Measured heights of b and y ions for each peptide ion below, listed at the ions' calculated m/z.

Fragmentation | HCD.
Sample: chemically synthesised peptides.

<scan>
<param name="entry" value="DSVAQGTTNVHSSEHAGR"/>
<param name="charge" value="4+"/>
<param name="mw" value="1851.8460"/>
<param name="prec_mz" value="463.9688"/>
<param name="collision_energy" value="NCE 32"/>
<x>175.12 203.07 220.62 232.14 294.14 302.13 303.18 327.16 328.66 365.18 372.18 373.17 398.86 432.54 440.24 440.70 451.55 490.24 494.23 501.23 547.26 569.28 597.78 599.28 648.31 656.31 659.30 676.82 740.85 743.34 776.37 880.40 979.47 1093.51</x>
<intensity>80 370 100 120 10 230 250 10 20 70 170 110 170 80 210 719 120 200 50 30 270 80 420 10 180 260 80 999 40 639 60 500 80 20</intensity>
<label>"y1+" "b2+" "y4++" "y2+" "y8+++" "b3+" "y3+" "y9+++" "y6++" "y10+++" "y7++" "b4+" "y11+++" "y12+++" "y4+" "y8++" "y13+++" "y9++" "y14+++" "b5+" "y10++" "y5+" "y11++" "b12++" "y12++" "y6+" "b7+" "y13++" "y14++" "y7+" "y15++" "y8+" "y9+" "y10+"</label>
</scan>

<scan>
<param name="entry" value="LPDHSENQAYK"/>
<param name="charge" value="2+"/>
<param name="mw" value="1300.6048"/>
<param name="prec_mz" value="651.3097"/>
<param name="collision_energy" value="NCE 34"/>
<x>147.11 211.14 310.18 326.17 381.21 397.18 488.73 546.24 594.77 623.31 752.36 793.35 839.39 921.41 976.45 992.44 1091.48 1155.51 1188.53</x>
<intensity>210 60 310 80 120 60 450 140 999 100 90 50 370 100 180 180 260 120 70</intensity>
<label>"y1+" "b2+" "y2+" "b3+" "y3+" "b7++" "y8++" "y9++" "y10++" "y5+" "y6+" "b7+" "y7+" "b8+" "y8+" "b9+" "y9+" "b10+" "y10+"</label>
</scan>

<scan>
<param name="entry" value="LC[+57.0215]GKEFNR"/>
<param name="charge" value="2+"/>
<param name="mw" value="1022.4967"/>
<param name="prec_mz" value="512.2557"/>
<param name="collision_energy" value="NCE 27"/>
<x>175.12 274.12 289.16 331.14 347.19 375.70 436.23 455.71 459.24 565.27 588.28 693.37 735.35 750.39 849.39 910.42</x>
<intensity>50 280 20 40 20 100 100 999 30 210 40 60 20 829 20 90</intensity>
<label>"y1+" "b2+" "y2+" "b3+" "y5++" "y6++" "y3+" "y7++" "b4+" "y4+" "b5+" "y5+" "b6+" "y6+" "b7+" "y7+"</label>
</scan>

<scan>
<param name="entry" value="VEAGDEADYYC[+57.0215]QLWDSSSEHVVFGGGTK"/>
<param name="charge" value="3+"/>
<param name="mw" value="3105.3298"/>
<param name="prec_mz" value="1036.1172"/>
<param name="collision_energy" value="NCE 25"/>
<x>229.12 248.16 300.16 357.18 419.22 472.20 566.29 601.25 646.32 665.36 672.28 703.83 764.43 787.31 796.87 853.41 901.49 917.44 950.37 997.46 1078.99 1117.56 1160.52 1204.60 1218.03 1253.55 1291.63 1318.07 1375.59 1404.10 1406.65 1439.62 1504.14 1514.61 1592.73</x>
<intensity>639 30 150 30 100 110 160 110 120 170 50 150 30 50 300 220 50 180 120 699 779 60 709 50 999 719 130 360 150 500 120 949 100 40 120</intensity>
<label>"b2+" "y2+" "b3+" "b4+" "y5+" "b5+" "y6+" "b6+" "y13++" "y7+" "b7+" "y14++" "y8+" "b8+" "y15++" "y16++" "y9+" "y17++" "b9+" "y18++" "y19++" "y11+" "y20++" "y12+" "y21++" "y22++" "y13+" "y23++" "y24++" "y25++" "y14+" "y26++" "y27++" "b13+" "y15+"</label>
</scan>

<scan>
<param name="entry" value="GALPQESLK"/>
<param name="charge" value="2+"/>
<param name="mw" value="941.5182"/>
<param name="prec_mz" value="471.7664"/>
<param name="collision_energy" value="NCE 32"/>
<x>129.07 147.11 242.15 260.20 347.23 351.20 407.74 476.27 604.33 701.38 814.47</x>
<intensity>50 70 70 10 70 729 60 110 100 999 50</intensity>
<label>"b2+" "y1+" "b3+" "y2+" "y3+" "y6++" "y7++" "y4+" "y5+" "y6+" "y7+"</label>
</scan>